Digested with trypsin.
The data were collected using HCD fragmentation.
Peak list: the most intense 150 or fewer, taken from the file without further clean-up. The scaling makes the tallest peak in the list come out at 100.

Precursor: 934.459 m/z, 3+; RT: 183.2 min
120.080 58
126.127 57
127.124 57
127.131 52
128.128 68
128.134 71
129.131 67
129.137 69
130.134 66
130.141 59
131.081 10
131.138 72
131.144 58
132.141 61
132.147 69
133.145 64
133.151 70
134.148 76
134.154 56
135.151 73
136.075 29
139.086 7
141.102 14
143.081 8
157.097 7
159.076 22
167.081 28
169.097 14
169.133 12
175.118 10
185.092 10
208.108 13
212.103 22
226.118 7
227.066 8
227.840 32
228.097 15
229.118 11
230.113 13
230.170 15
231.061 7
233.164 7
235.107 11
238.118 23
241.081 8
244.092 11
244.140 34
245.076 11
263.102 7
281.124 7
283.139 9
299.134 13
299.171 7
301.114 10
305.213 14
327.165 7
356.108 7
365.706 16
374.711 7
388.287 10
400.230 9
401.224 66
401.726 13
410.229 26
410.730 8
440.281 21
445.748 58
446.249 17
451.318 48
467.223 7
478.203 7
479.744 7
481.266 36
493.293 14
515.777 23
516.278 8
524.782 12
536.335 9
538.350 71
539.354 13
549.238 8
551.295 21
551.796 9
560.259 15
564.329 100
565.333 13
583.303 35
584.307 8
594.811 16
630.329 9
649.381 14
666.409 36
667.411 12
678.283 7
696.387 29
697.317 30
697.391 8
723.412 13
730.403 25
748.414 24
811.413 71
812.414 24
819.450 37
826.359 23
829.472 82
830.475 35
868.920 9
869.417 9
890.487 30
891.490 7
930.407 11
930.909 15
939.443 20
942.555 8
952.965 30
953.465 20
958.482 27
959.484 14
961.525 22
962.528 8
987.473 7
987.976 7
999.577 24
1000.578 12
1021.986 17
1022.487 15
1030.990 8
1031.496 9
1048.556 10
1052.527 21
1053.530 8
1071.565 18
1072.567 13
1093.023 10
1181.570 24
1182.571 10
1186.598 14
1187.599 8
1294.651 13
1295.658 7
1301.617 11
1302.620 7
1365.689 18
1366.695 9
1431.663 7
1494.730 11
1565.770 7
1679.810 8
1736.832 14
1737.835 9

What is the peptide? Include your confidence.
[TMTpro]-DYLDFLDDEEDQGIYQSK[TMTpro] 0.99

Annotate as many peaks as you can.
120.08 [imm(F)]; 126.13 [reporter ion]; 127.12 [reporter ion]; 127.13 [reporter ion]; 128.13 [reporter ion]; 128.13 [reporter ion]; 129.13 [reporter ion]; 129.14 [reporter ion]; 130.13 [reporter ion]; 130.14 [reporter ion]; 131.14 [reporter ion]; 131.14 [reporter ion]; 132.14 [reporter ion]; 132.15 [reporter ion]; 133.15 [reporter ion]; 133.15 [reporter ion]; 134.15 [reporter ion]; 134.15 [reporter ion]; 135.15 [reporter ion]; 136.08 [imm(Y)]; 299.17 [internal QGI]; 301.11 [internal DQG]; 305.21 [whole tag]; 451.32 [y1]; 538.35 [y2]; 539.35 [y2 iso1]; 583.30 [b2]; 584.31 [b2 iso1]; 649.38 [y3-NH3]; 666.41 [y3]; 667.41 [y3 iso1]; 696.39 [b3]; 697.39 [b3 iso1]; 811.41 [b4]; 812.41 [b4 iso1]; 829.47 [y4]; 830.48 [y4 iso1]; 942.56 [y5]; 958.48 [b5]; 959.48 [b5 iso1]; 987.47 [y14-NH3 2+]; 987.98 [y14-NH3 2+ iso1]; 999.58 [y6]; 1000.58 [y6 iso1]; 1071.57 [b6]; 1072.57 [b6 iso1]; 1186.60 [b7]; 1187.60 [b7 iso1]; 1301.62 [b8]; 1302.62 [b8 iso1]

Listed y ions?
y1, y2, y3, y4, y5 and y6.